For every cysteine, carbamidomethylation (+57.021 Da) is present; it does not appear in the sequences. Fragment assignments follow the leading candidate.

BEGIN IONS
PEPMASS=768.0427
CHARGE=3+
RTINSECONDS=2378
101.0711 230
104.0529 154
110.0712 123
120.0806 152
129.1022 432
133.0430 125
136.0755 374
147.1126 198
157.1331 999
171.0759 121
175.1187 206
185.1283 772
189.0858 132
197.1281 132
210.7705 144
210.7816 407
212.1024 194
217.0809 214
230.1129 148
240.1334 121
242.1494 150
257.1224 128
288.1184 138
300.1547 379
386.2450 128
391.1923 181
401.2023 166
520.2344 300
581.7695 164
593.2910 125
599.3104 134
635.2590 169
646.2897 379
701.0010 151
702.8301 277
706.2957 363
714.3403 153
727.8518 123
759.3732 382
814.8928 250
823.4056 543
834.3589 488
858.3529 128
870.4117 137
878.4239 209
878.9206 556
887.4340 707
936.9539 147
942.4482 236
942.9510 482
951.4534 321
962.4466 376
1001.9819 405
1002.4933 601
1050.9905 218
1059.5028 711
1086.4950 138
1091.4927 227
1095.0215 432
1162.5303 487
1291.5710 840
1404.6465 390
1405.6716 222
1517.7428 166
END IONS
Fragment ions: 175.1187 [y1], 391.1923 [y3], 520.2344 [y4], 635.2590 [y5], 706.2957 [y6], 834.3589 [y7], 962.4466 [y8], 1091.4927 [y9], 1162.5303 [y10], 581.7695 [y10++], 1291.5710 [y11], 646.2897 [y11++], 1404.6465 [y12], 702.8301 [y12++], 1517.7428 [y13], 759.3732 [y13++], 823.4056 [y14++], 887.4340 [y15++], 951.4534 [y16++], 1001.9819 [y17++], 1059.5028 [y18++], 1095.0215 [y19++], 185.1283 [b2], 300.1547 [b3], 401.2023 [b4], 814.8928 [y14-NH3++], 878.4239 [y15-H2O++], 878.9206 [y15-NH3++], 942.4482 [y16-H2O++], 942.9510 [y16-NH3++], 1050.9905 [y18-NH3++], 1086.4950 [y19-NH3++], 157.1331 [a2], 189.0858 [internal DT-CO], 212.1024 [internal TQ-H2O], 217.0809 [internal DT], 230.1129 [internal TQ], 242.1494 [internal QL], 257.1224 [internal QQ], 288.1184 [internal ADT], 101.0711 [imm(Q)]
Best hit: LADTQQQLIEAEKQADESER (99%)
Modifications: none
Calculated monoisotopic mass: 2301.1084 Da
Error: -0.9 ppm
Intensity explained: 76%
Protein: Tropomyosin-like (LOC116303629, A0A6P8IPS3)
Protein positions: 64-83
Residues the ladder does not order: S18-E19

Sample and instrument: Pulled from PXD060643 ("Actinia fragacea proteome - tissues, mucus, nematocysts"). The sample was obtained from Actinia fragacea. Recorded for this sample: extract: SDT buffer protein extract, trypsin digest. The digesting enzyme was trypsin. Instrument used: Q Exactive HF.